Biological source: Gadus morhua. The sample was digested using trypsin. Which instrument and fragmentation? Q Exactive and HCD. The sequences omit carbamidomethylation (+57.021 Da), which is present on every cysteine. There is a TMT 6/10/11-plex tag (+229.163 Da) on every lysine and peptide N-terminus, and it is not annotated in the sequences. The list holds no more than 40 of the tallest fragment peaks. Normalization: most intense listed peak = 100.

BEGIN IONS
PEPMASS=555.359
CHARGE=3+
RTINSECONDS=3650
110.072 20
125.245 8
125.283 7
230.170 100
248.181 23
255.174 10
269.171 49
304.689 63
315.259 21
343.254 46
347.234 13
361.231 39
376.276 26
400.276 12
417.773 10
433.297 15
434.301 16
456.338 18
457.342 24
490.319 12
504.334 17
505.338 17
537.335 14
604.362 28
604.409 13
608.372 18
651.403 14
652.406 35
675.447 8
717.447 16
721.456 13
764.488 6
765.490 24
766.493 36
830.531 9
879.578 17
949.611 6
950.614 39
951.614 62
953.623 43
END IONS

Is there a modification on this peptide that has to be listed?
No reportable modification.

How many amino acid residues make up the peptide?
Peptide length = 11 residues.

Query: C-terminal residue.
The residue is lysine (K).

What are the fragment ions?
376.276 [y1], 490.319 [y2], 604.362 [y3], 717.447 [y4], 830.531 [y5], 400.276 [b2], 537.335 [b3], 269.171 [b3(2+)], 608.372 [b4], 304.689 [b4(2+)], 721.456 [b5], 361.231 [b5(2+)], 417.773 [b6(2+)], 110.072 [imm. H], 230.170 [whole tag]

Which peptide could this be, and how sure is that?
  GLHALILLNNK (0.98)

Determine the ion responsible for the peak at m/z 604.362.
The peak at m/z 604.362 is y3: the last 3 residues (NNK), charge 1+.

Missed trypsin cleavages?
Count: 0.

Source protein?
Decorin (DCN, A0A8C4ZF74), residues 182 to 192.

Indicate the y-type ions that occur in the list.
y1, y2, y3, y4 and y5.